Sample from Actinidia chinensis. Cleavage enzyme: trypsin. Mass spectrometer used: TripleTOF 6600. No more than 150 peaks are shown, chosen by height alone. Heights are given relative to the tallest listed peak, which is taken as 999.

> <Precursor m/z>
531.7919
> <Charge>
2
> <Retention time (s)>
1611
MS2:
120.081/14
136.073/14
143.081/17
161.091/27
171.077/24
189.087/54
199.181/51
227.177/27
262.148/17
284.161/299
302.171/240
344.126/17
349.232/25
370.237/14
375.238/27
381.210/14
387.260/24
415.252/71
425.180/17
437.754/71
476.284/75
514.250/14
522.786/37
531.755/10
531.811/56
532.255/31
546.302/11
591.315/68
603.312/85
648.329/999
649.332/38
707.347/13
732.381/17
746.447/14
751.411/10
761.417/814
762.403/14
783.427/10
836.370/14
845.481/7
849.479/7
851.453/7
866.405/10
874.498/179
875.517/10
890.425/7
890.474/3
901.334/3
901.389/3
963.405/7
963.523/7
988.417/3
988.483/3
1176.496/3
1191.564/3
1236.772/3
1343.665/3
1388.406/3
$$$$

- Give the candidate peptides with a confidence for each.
  STIIGDTLSR
Assignment confidence: high

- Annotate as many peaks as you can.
  161.091: a2
171.077: b2-H2O
189.087: b2
199.181: internal II-CO
227.177: internal II
262.148: y2
284.161: b3-H2O
302.171: b3
375.238: y3
381.210: y7(2+)
387.260: a4
415.252: b4
437.754: y8(2+)
476.284: y4
522.786: prec-H2O(2+)
591.315: y5
648.329: y6
649.332: y6 13C
761.417: y7
783.427: b8-H2O
874.498: y8